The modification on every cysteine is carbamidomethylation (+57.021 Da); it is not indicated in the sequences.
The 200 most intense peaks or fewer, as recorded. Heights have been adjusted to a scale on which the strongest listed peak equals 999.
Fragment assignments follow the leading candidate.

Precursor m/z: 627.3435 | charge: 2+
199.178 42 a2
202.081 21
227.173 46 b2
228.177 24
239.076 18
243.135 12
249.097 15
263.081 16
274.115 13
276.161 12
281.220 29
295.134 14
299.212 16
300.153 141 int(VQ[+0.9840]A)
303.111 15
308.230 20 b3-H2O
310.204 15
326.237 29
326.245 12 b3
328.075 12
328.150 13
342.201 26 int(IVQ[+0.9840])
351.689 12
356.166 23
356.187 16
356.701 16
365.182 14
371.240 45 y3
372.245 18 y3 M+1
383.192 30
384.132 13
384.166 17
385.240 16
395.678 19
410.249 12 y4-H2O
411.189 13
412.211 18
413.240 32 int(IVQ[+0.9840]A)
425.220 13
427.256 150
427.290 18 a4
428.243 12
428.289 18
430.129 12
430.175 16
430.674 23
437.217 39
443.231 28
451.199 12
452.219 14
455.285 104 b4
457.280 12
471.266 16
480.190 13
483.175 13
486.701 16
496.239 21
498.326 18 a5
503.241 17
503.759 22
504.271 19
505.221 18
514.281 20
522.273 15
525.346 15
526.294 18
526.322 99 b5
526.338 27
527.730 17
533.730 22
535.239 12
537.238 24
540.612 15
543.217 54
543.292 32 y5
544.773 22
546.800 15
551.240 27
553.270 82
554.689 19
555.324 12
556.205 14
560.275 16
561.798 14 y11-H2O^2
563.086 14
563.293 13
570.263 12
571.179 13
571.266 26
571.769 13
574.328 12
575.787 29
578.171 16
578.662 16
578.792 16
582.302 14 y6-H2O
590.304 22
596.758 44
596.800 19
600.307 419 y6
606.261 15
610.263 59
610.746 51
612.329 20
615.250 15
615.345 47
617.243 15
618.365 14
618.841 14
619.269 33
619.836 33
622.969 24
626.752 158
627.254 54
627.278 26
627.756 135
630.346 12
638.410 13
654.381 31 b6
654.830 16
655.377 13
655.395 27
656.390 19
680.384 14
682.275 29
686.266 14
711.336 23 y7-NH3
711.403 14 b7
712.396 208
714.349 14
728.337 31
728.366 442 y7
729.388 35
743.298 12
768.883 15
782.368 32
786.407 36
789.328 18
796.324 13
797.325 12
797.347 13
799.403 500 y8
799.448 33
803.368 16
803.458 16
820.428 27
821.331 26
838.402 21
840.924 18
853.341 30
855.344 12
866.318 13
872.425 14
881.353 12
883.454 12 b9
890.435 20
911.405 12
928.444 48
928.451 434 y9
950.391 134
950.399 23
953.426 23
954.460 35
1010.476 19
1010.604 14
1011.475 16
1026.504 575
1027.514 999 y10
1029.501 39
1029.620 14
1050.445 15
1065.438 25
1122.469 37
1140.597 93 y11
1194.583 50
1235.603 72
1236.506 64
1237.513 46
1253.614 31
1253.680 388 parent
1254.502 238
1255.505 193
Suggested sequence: LIVQ[+0.9840]AQGDGPVR
Confidence: 99%
Calculated mass: 1252.6776 Da
Mass error: -4.1 ppm
Explained intensity: 45%
Bonds covered: 8 of 11
Species: Caulobacter vibrioides
Neutral mass: 1252.672 Da

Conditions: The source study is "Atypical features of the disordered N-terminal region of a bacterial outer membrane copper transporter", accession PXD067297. The sample comes from Caulobacter vibrioides NA1000. Protease: trypsin. Acquired on timsTOF Pro.